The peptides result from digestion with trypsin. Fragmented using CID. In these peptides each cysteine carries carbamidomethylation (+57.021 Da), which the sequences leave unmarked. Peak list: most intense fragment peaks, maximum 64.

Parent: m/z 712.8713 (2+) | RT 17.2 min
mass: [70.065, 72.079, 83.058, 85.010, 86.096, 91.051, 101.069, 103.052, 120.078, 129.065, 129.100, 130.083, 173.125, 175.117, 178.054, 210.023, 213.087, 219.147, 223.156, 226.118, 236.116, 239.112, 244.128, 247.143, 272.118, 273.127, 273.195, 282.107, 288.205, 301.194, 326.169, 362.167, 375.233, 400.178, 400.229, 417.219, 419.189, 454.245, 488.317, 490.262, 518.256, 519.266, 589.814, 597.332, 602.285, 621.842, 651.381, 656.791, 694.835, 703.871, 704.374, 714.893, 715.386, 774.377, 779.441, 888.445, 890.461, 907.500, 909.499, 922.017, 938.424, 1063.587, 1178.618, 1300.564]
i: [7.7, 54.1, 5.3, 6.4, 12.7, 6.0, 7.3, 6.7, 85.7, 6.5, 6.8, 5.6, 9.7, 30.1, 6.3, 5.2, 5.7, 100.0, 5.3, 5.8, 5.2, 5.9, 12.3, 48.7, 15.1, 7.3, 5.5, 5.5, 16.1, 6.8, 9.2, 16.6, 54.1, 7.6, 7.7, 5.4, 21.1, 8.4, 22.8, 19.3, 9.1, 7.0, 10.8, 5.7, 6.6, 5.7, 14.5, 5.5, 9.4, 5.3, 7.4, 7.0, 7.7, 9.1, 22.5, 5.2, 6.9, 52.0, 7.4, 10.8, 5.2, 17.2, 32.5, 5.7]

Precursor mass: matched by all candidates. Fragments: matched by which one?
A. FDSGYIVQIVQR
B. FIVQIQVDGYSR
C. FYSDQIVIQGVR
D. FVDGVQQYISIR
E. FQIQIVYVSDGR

Answer: D
In terms of matched b and y ions, the counts are 1 for A, 1 for B, 1 for C, 16 for D and 1 for E.

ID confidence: 99%
Fragment annotation: imm. V at 72.079, imm. L/I at 86.096, imm. F at 120.078, y1+ at 175.117, a2+ at 219.147, b2+ at 247.143, y2+ at 288.205, b3+ at 362.167, y3+ at 375.233, internal DGVQ at 400.178, b4+ at 419.189, y7++ at 454.245, y4+ at 488.317, a5+ at 490.262, b5+ at 518.256, y10++ at 589.814, y5+ at 651.381, p-H2O++ at 703.871, p-NH3++ at 704.374, b7+ at 774.377, y6+ at 779.441, y7-NH3+ at 890.461, y7+ at 907.500, y9+ at 1063.587, y10+ at 1178.618